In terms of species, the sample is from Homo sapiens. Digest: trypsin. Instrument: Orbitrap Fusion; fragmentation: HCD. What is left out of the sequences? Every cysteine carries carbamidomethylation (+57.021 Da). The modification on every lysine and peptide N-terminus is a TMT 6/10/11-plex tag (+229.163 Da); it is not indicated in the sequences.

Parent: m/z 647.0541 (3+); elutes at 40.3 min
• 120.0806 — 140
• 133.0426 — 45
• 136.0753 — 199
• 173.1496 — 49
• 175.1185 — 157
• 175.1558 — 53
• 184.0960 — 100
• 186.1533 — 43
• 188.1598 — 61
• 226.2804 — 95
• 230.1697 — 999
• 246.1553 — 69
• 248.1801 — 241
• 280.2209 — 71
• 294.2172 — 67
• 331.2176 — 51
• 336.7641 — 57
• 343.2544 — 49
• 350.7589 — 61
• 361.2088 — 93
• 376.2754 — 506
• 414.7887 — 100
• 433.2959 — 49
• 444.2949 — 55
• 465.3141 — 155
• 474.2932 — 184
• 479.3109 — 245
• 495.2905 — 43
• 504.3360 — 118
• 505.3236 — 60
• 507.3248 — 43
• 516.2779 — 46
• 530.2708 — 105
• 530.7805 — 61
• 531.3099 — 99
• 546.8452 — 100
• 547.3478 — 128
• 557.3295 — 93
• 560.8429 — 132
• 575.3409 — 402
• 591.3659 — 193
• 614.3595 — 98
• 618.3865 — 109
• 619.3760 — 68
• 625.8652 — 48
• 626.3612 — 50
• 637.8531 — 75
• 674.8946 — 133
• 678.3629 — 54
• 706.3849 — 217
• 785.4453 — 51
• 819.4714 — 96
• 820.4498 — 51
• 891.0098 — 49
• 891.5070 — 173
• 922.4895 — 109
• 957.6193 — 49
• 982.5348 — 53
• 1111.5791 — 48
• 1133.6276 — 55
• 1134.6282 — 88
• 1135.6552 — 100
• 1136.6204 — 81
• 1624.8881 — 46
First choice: KLQEYIDSQK [secure, 99%]
Calculated monoisotopic mass: 1938.1395 Da
Error: +0.5 ppm
Explained intensity: 43%
Bonds covered: 9 of 9
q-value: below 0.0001
Source protein: Centromere-associated protein E (CENPE, Q02224)
Species: Homo sapiens
Observed mass: 1938.140 Da
Interpreted peaks: [(136.0753, "immonium Y"), (230.1697, "cleaved tag"), (294.2172, "b1++"), (350.7589, "b2++"), (376.2754, "y1+"), (414.7887, "b3++"), (479.3109, "b4++"), (504.3360, "y2+"), (560.8429, "b5++"), (591.3659, "y3+"), (674.8946, "b7++"), (706.3849, "y4+"), (819.4714, "y5+"), (957.6193, "b4+"), (982.5348, "y6+"), (1111.5791, "y7+")]